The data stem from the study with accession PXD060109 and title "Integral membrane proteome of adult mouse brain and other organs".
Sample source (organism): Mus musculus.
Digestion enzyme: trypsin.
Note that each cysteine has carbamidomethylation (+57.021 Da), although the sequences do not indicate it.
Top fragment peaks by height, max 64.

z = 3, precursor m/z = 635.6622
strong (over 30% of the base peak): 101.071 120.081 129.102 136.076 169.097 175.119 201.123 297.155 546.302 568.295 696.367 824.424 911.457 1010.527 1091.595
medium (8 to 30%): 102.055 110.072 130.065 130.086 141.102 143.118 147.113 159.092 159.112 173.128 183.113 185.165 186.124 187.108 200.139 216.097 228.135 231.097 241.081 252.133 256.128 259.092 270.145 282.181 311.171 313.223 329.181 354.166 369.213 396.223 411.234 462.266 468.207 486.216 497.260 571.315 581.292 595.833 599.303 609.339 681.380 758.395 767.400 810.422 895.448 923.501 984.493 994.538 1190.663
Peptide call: EELGGIPAQVSGASFSSLR
Probability: 99%
PTMs: none | Formula: C82H133N23O29 | Calculated mass: 1903.9640 Da | Share of listed intensity explained: 43% | Bonds covered: 10 of 18 | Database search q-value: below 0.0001 | Measured neutral mass: 1903.965 Da | Residues the ladder does not order: L3-G5, P7-A8, G12-S14, S16-L18
Fragment matches:
y1	175.119
y4	462.266
y5	609.339
y8	824.424
y9	911.457
y10	1010.527
b2	259.092
b5	486.216
b6	599.303
b8	767.400
b9	895.448
y16-H2O++	758.395
b2-H2O	241.081
b3-H2O	354.166
b5-H2O	468.207
b6-H2O	581.292
a1	102.055
a2	231.097
int SGA	216.097
int LGG	228.135
int IPA	282.181
int PAQ	297.155
int PAQV	396.223
imm Q	101.071
imm F	120.081